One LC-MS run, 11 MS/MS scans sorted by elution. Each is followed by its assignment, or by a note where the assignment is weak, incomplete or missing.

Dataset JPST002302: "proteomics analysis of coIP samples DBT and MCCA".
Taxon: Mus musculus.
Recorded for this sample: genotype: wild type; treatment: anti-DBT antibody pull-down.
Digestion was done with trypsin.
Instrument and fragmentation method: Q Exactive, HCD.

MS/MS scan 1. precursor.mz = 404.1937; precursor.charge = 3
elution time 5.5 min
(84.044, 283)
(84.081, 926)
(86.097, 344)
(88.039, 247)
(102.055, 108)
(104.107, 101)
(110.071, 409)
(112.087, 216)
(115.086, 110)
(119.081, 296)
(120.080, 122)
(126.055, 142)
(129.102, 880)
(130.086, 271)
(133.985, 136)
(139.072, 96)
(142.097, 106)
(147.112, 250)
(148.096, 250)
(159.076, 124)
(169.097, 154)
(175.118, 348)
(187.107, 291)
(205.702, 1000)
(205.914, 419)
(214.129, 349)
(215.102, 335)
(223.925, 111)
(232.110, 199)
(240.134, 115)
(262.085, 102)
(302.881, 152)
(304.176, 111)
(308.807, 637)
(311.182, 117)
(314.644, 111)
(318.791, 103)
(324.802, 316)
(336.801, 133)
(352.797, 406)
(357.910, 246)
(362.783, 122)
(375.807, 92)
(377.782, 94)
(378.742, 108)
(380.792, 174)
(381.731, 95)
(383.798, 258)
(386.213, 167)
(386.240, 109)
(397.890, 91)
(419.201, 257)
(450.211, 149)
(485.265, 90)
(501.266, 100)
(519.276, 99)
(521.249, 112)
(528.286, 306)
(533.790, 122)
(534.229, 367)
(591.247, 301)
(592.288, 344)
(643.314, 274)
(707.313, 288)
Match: RFN(deam)DGTDEKK (confidence 0.90)
PTMs: deamidation on N3; Stretches of unproven order: R1-F2, D7-K9
Labelled peaks:
147.112	y1
519.276	y4
304.176	b2
419.201	b3
534.229	b4
591.247	b5
129.102	y1-H2O
130.086	y1-NH3
386.240	y3-H2O
501.266	y4-H2O
84.044	imm E-H2O
84.081	imm K-NH3
88.039	imm D
102.055	imm E
112.087	imm R-NH3
120.080	imm F

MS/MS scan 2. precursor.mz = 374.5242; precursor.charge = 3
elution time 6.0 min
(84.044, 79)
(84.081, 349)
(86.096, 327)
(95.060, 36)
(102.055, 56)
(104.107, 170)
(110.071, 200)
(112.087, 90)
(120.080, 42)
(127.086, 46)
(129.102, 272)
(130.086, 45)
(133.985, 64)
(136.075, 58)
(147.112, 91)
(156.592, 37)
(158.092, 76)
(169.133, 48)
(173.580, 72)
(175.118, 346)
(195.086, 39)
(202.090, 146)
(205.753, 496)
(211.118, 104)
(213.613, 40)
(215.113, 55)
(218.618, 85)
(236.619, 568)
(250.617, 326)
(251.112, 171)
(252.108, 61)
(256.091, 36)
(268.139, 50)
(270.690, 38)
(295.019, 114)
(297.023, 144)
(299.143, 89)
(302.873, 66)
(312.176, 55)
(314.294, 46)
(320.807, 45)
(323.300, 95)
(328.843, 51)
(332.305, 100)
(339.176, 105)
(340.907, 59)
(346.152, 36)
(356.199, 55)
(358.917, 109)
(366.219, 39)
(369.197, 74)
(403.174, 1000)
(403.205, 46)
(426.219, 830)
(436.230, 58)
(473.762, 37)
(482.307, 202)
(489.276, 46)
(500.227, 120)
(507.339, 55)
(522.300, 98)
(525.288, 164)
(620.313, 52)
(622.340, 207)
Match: (ac)-RM(ox)GPPVGGHR (confidence 0.90)
PTMs: acetylation on the N-terminus and oxidation on M2; Stretches of unproven order: R1-M2
Labelled peaks:
175.118	y1
312.176	y2
156.592	y2++
369.197	y3
426.219	y4
213.613	y4++
525.288	y5
622.340	y6
346.152	b2
173.580	b2++
403.174	b3
202.090	b3++
500.227	b4
250.617	b4++
299.143	b5++
158.092	y1-NH3
339.176	b3-CH4SO
436.230	b4-CH4SO
195.086	internal-GH
252.108	internal-GGH
110.071	imm H
112.087	imm R-NH3

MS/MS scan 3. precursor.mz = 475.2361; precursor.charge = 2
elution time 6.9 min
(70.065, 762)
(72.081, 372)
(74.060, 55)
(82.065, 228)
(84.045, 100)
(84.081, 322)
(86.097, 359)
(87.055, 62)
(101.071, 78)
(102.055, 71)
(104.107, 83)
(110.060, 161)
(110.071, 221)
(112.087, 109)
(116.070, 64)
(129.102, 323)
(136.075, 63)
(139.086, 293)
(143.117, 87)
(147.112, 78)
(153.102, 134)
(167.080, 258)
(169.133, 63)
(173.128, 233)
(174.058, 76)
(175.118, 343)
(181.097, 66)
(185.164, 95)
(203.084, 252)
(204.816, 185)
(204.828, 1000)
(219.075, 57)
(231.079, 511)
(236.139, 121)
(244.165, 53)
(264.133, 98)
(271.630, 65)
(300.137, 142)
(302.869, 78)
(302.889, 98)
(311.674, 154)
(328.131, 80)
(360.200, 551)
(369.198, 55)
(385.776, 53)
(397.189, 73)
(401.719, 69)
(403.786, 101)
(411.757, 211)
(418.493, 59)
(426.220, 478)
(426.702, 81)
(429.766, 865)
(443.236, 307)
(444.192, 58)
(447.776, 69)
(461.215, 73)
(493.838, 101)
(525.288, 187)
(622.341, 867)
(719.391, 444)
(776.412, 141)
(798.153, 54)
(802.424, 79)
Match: (+26)-M(ox)GPPVGGHR (confidence 0.90)
PTMs: an acetaldehyde adduct on the N-terminus and oxidation on M1; Stretches of unproven order: G7-H8
Labelled peaks:
175.118	y1
369.198	y3
426.220	y4
525.288	y5
622.341	y6
311.674	y6++
719.391	y7
360.200	y7++
776.412	y8
174.058	b1
231.079	b2
328.131	b3
167.080	b2-CH4SO
264.133	b3-CH4SO
203.084	a2
300.137	a3
443.236	parent-CH4SO++
70.065	imm P
72.081	imm V
110.071	imm H
112.087	imm R-NH3

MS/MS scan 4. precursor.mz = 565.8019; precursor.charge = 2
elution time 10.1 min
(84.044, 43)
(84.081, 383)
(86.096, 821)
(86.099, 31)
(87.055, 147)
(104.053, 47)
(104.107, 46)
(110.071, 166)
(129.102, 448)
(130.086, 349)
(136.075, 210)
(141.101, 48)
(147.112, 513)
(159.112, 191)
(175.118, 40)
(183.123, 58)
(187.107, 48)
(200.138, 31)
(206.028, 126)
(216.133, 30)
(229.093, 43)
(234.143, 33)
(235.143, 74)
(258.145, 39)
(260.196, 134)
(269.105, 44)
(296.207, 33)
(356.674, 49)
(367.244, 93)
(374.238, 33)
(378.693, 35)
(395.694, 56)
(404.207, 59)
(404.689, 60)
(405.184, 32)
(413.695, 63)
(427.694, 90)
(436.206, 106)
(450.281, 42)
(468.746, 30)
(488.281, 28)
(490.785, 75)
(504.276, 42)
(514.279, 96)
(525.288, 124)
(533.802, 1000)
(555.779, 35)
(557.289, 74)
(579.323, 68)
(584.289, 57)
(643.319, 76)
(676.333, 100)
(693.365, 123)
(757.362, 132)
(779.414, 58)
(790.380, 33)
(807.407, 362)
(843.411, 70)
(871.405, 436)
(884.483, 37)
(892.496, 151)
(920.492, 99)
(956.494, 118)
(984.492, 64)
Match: (+26)-RLAM(ox)ENNIK (confidence 0.80)
Labelled peaks:
147.112	y1
260.196	y2
374.238	y3
488.281	y4
183.123	b1
296.207	b2
367.244	b3
514.279	b4
643.319	b5
757.362	b6
871.405	b7
436.206	b7++
984.492	b8
129.102	y1-H2O
130.086	y1-NH3
884.483	y8-CH4SO
450.281	b4-CH4SO
579.323	b5-CH4SO
693.365	b6-CH4SO
807.407	b7-CH4SO
427.694	b7-NH3++
920.492	b8-CH4SO
843.411	a7
956.494	a8
533.802	parent-CH4SO++
557.289	parent-NH3++
84.044	imm E-H2O
84.081	imm K-NH3
86.096	imm L/I
87.055	imm N
104.053	imm M

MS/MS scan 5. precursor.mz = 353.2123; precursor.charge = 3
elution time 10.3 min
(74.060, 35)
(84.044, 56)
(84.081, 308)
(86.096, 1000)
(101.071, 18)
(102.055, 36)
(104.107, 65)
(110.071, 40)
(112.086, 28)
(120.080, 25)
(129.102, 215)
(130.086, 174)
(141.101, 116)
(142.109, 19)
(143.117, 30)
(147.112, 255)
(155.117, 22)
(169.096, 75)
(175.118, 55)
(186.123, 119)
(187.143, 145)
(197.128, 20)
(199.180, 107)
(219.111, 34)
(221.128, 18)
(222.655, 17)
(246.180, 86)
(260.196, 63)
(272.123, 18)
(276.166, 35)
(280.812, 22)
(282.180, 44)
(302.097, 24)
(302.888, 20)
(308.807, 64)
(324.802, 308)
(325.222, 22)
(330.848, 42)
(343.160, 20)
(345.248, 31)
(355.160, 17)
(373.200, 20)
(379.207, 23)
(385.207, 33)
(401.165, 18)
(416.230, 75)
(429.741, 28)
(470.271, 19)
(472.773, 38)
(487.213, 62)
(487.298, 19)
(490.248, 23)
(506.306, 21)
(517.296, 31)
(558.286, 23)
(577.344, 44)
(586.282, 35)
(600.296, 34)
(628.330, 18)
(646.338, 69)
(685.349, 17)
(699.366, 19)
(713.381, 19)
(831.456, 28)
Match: LIK(cam)EGDVVK (confidence 0.75)
Labelled peaks:
147.112	y1
74.060	y1++
246.180	y2
345.248	y3
517.296	y5
646.338	y6
831.456	y7
416.230	y7++
472.773	y8++
713.381	b6
129.102	y1-H2O
130.086	y1-NH3
628.330	y6-H2O
199.180	a2
272.123	internal-GDV
302.097	internal-EGD
401.165	internal-EGDV
487.213	internal-K(cam)EGD
84.044	imm E-H2O
84.081	imm K-NH3
86.096	imm L/I
102.055	imm E

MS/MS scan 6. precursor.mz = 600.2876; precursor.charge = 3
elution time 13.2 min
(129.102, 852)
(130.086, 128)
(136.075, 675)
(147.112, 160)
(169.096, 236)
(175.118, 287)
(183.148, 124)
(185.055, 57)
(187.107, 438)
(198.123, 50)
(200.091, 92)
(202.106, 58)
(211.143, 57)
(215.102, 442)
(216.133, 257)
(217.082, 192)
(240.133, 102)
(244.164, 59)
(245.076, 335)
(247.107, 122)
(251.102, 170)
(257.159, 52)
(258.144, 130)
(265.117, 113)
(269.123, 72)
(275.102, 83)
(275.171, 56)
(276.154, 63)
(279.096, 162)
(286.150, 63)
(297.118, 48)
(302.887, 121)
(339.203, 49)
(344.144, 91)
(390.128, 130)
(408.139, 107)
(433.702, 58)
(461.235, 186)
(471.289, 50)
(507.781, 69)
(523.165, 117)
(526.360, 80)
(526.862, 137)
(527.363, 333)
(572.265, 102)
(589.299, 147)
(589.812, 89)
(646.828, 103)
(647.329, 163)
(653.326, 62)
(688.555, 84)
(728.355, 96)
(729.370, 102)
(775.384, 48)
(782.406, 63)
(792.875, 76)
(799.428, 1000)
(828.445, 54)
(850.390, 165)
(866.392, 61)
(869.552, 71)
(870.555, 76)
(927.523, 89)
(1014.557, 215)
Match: VDEYDYSKPIQGQ(deam)QK (confidence 0.85) / VDEYDYSKPIQGQQ(deam)K (confidence 0.15)
These differ only in where the modification sits.
PTMs: deamidation on Q13; Stretches of unproven order: D5-Y6, P9-Q11, G12-Q13
Labelled peaks (best match):
147.112	y1
275.171	y2
461.235	y4
799.428	y7
927.523	y8
1014.557	y9
507.781	y9++
646.828	y11++
728.355	y12++
792.875	y13++
850.390	y14++
215.102	b2
344.144	b3
129.102	y1-H2O
130.086	y1-NH3
257.159	y2-H2O
258.144	y2-NH3
572.265	y5-NH3
782.406	y7-NH3
187.107	a2
183.148	internal-PI-CO
198.123	internal-SK-H2O
211.143	internal-PI
216.133	internal-SK
217.082	internal-DE-CO
245.076	internal-DE
251.102	internal-YS
279.096	internal-YD
339.203	internal-PIQ
390.128	internal-DEY-H2O
408.139	internal-DEY
523.165	internal-DEYD
653.326	internal-PIQGQ(deam)Q
136.075	imm Y
647.329	y11++ iso1

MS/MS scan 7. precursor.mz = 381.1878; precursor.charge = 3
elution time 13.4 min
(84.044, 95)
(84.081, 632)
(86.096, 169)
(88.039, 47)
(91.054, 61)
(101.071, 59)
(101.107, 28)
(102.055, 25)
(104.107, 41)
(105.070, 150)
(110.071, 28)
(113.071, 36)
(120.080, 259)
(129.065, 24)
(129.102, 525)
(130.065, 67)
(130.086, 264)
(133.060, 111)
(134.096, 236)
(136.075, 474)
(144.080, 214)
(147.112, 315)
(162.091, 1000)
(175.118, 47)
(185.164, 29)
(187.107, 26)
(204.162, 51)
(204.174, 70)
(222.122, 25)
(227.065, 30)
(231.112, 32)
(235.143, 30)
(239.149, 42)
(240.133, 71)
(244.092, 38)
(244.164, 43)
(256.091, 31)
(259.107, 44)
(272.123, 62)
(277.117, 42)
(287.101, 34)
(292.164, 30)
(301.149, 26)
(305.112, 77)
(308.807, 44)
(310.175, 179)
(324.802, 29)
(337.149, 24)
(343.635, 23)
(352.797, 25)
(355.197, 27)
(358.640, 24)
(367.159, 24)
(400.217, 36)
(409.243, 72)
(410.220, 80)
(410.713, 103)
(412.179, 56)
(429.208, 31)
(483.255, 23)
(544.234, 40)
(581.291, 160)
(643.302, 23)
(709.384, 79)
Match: (ac)-FDQKGDVYK (confidence 0.80)
Labelled peaks:
147.112	y1
310.175	y2
409.243	y3
581.291	y5
709.384	y6
355.197	y6++
305.112	b2
367.159	b6++
129.102	y1-H2O
130.086	y1-NH3
292.164	y2-H2O
410.220	y7-H2O++
410.713	y7-NH3++
287.101	b2-H2O
544.234	b4-NH3
162.091	a1
277.117	a2
244.092	internal-DQ
272.123	internal-GDV
301.149	internal-KGD
400.217	internal-KGDV
429.208	internal-DQKG
84.044	imm Q-NH3
84.081	imm K-NH3
88.039	imm D
101.071	imm Q
101.107	imm K
120.080	imm F
136.075	imm Y

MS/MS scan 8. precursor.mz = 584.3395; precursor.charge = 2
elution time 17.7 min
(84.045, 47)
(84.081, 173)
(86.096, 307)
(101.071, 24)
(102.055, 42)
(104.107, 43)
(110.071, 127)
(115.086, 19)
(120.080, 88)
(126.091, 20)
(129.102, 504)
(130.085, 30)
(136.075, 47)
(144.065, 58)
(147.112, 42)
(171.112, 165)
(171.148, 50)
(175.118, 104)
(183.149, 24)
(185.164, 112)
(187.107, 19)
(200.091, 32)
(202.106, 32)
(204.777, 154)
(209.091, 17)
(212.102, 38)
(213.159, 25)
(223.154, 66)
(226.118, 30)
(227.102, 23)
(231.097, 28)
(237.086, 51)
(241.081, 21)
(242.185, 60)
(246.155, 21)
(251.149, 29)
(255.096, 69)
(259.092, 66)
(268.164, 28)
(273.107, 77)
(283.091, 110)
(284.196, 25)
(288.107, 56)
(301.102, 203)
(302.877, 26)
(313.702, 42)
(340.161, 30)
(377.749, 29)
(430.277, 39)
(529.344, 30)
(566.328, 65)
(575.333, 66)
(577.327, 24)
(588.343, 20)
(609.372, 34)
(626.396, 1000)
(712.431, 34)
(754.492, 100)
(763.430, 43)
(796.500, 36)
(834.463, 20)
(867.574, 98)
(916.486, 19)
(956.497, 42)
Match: (ac)-EELKPVALAR (confidence 0.80)
Labelled peaks:
175.118	y1
246.155	y2
430.277	y4
529.344	y5
626.396	y6
313.702	y6++
754.492	y7
377.749	y7++
867.574	y8
301.102	b2
609.372	y6-NH3
283.091	b2-H2O
144.065	a1
273.107	a2
575.333	parent-H2O++
171.112	internal-VA
242.185	internal-LK
268.164	internal-PVA
284.196	internal-VAL
84.045	imm E-H2O
84.081	imm K-NH3
86.096	imm L/I
102.055	imm E

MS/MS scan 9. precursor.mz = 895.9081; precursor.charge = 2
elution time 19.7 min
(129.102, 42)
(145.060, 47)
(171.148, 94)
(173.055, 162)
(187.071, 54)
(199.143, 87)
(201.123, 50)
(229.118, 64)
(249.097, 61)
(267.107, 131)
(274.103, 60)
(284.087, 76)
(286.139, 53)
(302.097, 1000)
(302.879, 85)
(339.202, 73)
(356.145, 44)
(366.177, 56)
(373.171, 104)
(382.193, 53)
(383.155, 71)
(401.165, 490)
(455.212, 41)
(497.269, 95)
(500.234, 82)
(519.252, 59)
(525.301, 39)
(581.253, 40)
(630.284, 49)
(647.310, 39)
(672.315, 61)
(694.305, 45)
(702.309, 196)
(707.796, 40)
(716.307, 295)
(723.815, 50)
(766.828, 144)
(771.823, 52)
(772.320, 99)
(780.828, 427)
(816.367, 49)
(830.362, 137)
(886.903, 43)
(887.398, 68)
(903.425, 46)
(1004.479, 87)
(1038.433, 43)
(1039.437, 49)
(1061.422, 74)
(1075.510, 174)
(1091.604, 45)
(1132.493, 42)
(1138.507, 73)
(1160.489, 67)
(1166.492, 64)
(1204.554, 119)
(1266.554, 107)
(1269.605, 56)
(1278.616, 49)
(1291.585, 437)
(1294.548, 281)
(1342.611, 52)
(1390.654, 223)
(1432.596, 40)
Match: DGEVVSEATQQQHEVL with a sodium ion in place of a proton (+21.982 Da) (unlocalised) (confidence 0.90)
Labelled peaks:
382.193	y3
519.252	y4
647.310	y5
903.425	y7
1004.479	y8
1075.510	y9
1204.554	y10
1291.585	y11
1390.654	y12
173.055	b2
302.097	b3
401.165	b4
500.234	b5
716.307	b7
780.828	b14++
830.362	b15++
630.284	y5-NH3
284.087	b3-H2O
383.155	b4-H2O
771.823	b14-H2O++
772.320	b14-NH3++
145.060	a2
274.103	a3
373.171	a4
886.903	parent-H2O++
887.398	parent-NH3++
171.148	internal-VV-CO
187.071	internal-GE
199.143	internal-VV
201.123	internal-EV-CO
229.118	internal-EV
286.139	internal-GEV

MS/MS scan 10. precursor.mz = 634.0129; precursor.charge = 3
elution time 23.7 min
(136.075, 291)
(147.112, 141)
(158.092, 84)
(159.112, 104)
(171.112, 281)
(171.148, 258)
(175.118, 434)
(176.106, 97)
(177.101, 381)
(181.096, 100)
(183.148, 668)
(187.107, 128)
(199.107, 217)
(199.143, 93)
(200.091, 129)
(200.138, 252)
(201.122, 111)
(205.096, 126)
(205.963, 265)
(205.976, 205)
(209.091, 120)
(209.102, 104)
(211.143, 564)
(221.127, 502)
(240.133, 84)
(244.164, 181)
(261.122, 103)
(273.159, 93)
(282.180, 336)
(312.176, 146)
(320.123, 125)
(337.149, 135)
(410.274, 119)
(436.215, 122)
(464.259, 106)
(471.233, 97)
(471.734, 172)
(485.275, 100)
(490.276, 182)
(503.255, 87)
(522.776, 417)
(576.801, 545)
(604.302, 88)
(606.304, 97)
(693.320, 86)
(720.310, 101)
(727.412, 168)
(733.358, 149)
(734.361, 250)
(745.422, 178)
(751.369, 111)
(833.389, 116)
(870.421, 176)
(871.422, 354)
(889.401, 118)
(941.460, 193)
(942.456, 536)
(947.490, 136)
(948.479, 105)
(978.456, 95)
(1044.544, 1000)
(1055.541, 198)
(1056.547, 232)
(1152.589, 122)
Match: TFPTPIAKPPVFTGK(fo)DR (confidence 0.35)
Labelled peaks:
175.118	y1
503.255	y4
604.302	y5
751.369	y6
947.490	y8
1044.544	y9
522.776	y9++
727.412	y13++
158.092	y1-NH3
733.358	y6-H2O
221.127	a2
282.180	internal-PIA
410.274	internal-PIAK

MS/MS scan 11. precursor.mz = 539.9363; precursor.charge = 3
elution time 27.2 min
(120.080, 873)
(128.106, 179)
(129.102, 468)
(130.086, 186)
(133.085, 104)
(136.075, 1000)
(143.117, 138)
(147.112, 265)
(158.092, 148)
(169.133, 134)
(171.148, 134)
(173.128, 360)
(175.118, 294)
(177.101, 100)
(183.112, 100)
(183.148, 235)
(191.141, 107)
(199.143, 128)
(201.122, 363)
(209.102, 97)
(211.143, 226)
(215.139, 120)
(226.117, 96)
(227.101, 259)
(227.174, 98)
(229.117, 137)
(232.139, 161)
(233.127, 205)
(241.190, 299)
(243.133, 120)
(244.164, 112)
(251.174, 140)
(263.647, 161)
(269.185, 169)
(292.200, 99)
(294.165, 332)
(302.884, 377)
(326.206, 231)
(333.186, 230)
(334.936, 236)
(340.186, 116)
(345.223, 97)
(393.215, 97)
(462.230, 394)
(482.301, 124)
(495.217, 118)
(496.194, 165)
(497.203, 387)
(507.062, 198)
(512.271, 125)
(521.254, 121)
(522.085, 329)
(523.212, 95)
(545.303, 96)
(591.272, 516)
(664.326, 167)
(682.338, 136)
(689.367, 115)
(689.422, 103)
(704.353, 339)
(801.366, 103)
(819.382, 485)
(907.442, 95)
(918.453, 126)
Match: (ac)-ILGADTSVDLEETGR (confidence 0.75)
Labelled peaks:
175.118	y1
232.139	y2
333.186	y3
462.230	y4
591.272	y5
704.353	y6
819.382	y7
918.453	y8
269.185	b2
326.206	b3
512.271	b5
158.092	y1-NH3
801.366	y7-H2O
251.174	b2-H2O
682.338	b7-H2O
128.106	a1
241.190	a2